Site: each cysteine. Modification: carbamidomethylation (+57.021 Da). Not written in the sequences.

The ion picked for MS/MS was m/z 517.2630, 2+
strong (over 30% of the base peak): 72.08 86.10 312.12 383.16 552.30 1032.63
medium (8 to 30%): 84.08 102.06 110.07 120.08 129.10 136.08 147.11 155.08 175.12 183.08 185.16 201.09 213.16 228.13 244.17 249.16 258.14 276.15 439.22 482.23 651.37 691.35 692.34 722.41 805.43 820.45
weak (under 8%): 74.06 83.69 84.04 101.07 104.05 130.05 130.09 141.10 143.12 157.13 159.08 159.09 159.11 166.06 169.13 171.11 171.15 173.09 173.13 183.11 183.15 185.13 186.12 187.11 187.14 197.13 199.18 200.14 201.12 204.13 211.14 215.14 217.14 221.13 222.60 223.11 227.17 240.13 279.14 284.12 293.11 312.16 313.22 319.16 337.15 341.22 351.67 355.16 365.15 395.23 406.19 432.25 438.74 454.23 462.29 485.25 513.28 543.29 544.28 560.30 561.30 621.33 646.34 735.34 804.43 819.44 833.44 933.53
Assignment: [Gln->pyro-Glu]-QAEAVLYEK
Match confidence: high, 99%
Also possible: none found
Mods: cyclisation to pyroglutamate on the N-terminus; Formula: C47H72N10O16; Calculated monoisotopic mass: 1032.5128 Da; Share of listed intensity explained: 63%; Bonds covered: 7 of 8; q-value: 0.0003; Precursor neutral mass: 1032.511 Da; Stretches of unproven order: Q1-A2
Fragment matches: immonium V 72.08, a1 84.04, immonium K-NH3 84.08, immonium L/I 86.10, immonium Q 101.07, immonium E 102.06, y1-H2O 129.10, y1-NH3 130.09, immonium Y 136.08, internal-AV-CO 143.12, y1 147.11, a2 155.08, internal-AV 171.11, internal-AE-CO 173.09, b2 183.08, internal-VL-CO 185.16, internal-AE 201.09, internal-VL 213.16, y2-H2O 258.14, y2 276.15, a3 284.12, internal-YE 293.11, b3 312.12, a4 355.16, b4-H2O 365.15, b4 383.16, internal-LYE 406.19, y3 439.22, a5 454.23, b5 482.23, y4 552.30, y5 651.37, y6 722.41, y7-H2O 833.44

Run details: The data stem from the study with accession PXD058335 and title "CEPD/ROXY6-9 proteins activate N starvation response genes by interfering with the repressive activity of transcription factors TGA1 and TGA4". The sample under study is from Arabidopsis thaliana. Recorded for this sample: strain: Col-0; material: root; treatment: biotin 150 µM, 1 h; extract: streptavidin pull-down of biotinylated proteins. Protein cleavage by trypsin. Analysis was carried out on Q Exactive HF. These are deconvoluted peaks, so an ion of higher charge, the precursor included, can appear at its 1+ m/z.